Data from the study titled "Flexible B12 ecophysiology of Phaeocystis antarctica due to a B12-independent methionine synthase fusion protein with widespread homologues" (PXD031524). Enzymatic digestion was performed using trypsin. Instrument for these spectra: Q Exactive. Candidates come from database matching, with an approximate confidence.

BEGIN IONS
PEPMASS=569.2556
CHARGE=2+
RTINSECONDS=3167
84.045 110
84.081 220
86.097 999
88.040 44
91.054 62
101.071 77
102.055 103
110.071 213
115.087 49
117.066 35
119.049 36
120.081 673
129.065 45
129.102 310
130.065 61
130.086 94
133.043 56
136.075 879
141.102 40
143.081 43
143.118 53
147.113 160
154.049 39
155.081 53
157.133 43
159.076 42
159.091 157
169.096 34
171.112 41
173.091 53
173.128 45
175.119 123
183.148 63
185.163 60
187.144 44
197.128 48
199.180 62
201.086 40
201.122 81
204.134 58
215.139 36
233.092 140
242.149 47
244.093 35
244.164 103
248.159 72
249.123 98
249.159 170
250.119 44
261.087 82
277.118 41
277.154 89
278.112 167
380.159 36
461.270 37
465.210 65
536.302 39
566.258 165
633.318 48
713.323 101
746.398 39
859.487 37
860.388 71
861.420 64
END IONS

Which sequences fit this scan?
YNFFTGC[Carbamidomethyl]TK (confidence 0.99)

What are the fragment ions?
147.113 = y1 | 248.159 = y2 | 465.210 = y4 | 566.258 = y5 | 713.323 = y6 | 860.388 = y7 | 278.112 = b2 | 129.102 = y1-H2O | 130.086 = y1-NH3 | 261.087 = b2-NH3 | 250.119 = a2 | 84.081 = immonium K-NH3 | 120.081 = immonium F | 133.043 = immonium C(cam) | 136.075 = immonium Y